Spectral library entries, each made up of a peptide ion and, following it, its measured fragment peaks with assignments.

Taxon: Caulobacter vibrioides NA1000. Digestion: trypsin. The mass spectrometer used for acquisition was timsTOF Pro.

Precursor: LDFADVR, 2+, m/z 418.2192
225.099/7
229.117/6 [b2]
270.125/5
274.112/2
274.133/10
274.185/29 [y2]
274.279/2
275.194/13
318.776/11
320.770/8
331.188/6
335.792/6
337.143/6
368.234/6
371.246/11
372.185/14 [y3-NH3]
388.186/9
389.218/36 [y3]
404.230/3
414.224/10
442.239/7 [y4-H2O]
443.222/8 [y4-NH3]
450.171/5
460.252/32 [y4]
462.258/10
503.216/5
514.260/7
529.282/8
545.263/6
586.365/3
607.321/76 [y5]
631.320/5
673.429/6
684.562/3
688.350/12
722.352/100 [y6]
ID confidence: secure

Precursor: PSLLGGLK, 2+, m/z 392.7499
228.133/6 [int LGG]
239.173/1
241.190/2
260.197/9 [y2]
269.162/2
269.183/4
280.159/6
280.166/8 [b3-H2O]
281.122/1
295.237/2
296.197/3 [int SLL-H2O]
297.156/5
298.175/6 [b3]
309.194/1
313.222/10
314.208/2 [int SLL]
315.166/5
317.217/14 [y3]
326.205/2
339.204/2
341.218/10 [int LLGG]
349.188/2
353.220/2
356.228/2 [y4-H2O]
365.211/4
367.196/1
369.209/2
371.227/2 [int SLLG]
374.240/58 [y4]
382.245/3
382.268/5
383.229/2
384.225/2
400.255/8
410.239/10
411.263/2 [b4]
412.222/4
426.306/7
428.252/11
438.233/1
439.290/2
450.269/1 [b5-H2O]
451.288/3
462.269/1
469.316/2
479.297/4
487.325/52 [y5]
495.331/2
496.314/1
497.308/7 [a6]
507.294/2 [b6-H2O]
513.339/7
523.324/2
525.305/1 [b6]
541.334/4
565.371/3
600.407/34 [y6]
610.390/3
669.426/7 [y7-H2O]
687.440/100 [y7]
697.422/2
697.433/3
767.475/1
785.488/2
ID confidence: secure

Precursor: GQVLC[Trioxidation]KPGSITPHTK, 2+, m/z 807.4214
285.154/5 [b3]
370.244/1 [a4]
385.217/1 [y3]
393.178/4 [int LC[Trioxidation]K]
398.239/5 [b4]
441.280/2
464.260/1 [y4-H2O]
482.270/13 [y4]
533.308/3 [y10++]
549.234/2 [b5]
565.306/2 [y5-H2O]
583.319/10 [y5]
665.343/3 [y12++]
677.326/6 [b6]
696.400/2 [y6]
783.430/1 [y7]
919.500/1 [y9-H2O]
937.509/14 [y9]
1031.521/2 [b10]
1066.616/1
1132.567/3 [b11]
1216.599/2 [y11]
1216.603/3
1428.753/3 [y13]
1468.723/1
1469.676/1
1531.874/1
1595.823/4
1613.831/100 [precursor]
1617.667/2
ID confidence: probable

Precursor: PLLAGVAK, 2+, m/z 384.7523
214.075/6
218.149/17 [y2]
224.137/12
226.119/19
229.132/9
242.150/12 [int LAG]
268.151/12
284.184/19
284.518/14
296.198/11
298.213/10 [int LLA]
299.173/23 [int AGVA]
299.188/12
311.208/28
313.217/30
313.226/27
314.225/17
317.093/11
317.212/10
317.223/11 [y3]
324.217/21
324.227/40 [b3]
339.199/11
340.206/16
341.211/26
341.220/17 [int LAGV]
342.256/9
355.231/55 [int LLAG]
367.241/7
368.268/8
369.220/13
374.239/65 [y4]
377.395/8
393.292/11
409.285/13
410.209/10
411.284/9
412.261/8
424.296/40
427.302/6
427.315/7
438.239/17
445.274/100 [y5]
446.690/5
449.311/4
452.293/8 [b5]
453.287/9
454.303/3
479.221/9
480.310/11
481.314/12
485.286/10
487.305/14
497.343/7
514.220/5
523.357/28
526.335/14
544.354/3
558.301/8
558.359/86 [y6]
561.374/7
671.455/25 [y7]
672.444/25
675.510/5
ID confidence: secure